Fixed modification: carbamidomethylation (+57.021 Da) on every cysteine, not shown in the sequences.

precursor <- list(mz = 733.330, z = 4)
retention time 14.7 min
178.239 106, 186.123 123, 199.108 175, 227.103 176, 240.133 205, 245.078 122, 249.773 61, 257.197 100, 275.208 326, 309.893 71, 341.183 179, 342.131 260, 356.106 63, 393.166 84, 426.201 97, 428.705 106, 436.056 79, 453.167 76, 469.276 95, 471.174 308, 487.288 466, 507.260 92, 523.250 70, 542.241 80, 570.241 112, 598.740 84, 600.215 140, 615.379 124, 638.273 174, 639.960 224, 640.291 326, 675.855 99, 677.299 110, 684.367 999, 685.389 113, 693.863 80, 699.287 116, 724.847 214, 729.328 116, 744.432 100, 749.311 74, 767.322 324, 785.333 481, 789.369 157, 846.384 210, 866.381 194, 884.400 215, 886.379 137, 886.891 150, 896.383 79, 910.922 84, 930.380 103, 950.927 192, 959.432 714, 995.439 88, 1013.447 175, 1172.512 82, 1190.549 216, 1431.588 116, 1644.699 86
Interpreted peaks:
y2: 275.21
y4: 487.29
y5: 615.38
y6: 744.43
y10: 1190.55
y14++: 846.38
y15++: 910.92
y16++: 959.43
y16+++: 639.96
b7: 785.33
b7++: 393.17
b8: 884.40
b9: 1013.45
y2-H2O: 257.20
y4-H2O: 469.28
y16-NH3++: 950.93
b5-H2O: 523.25
b6-H2O: 638.27
b7-H2O: 767.32
b8-H2O: 866.38
b9-H2O: 995.44
int. GK: 186.12
int. PE-CO: 199.11
int. PE: 227.10
int. ED: 245.08
int. KPD: 341.18
int. PED: 342.13
int. PEDE: 471.17
int. PEDEV: 570.24
int. PEDEE: 600.22
int. PEDEVE: 699.29
y16+++ 13C: 640.29
Assignment: EGKPEDEVEPEDEEKSDEDEKPDKK
Match confidence: 90%
Other possibilities: none
PTMs: none; Formula: C120H188N30O55; Theoretical neutral mass: 2929.2836 Da; Bonds covered: 10 of 24; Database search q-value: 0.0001; Species: Mus musculus; Observed mass: 2929.291 Da

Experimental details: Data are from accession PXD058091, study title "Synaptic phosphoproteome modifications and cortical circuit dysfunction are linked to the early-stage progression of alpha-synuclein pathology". The sample was taken from Mus musculus. Conditions of this sample: strain: C57; material: sensorimotor cortex homogenate; treatment: alpha-synuclein preformed fibrils; time: 3 months post-injection; extract: phosphopeptide enrichment (PolyMAC). Proteins were digested with trypsin. Fragmentation by HCD; spectra measured on Orbitrap Fusion Lumos.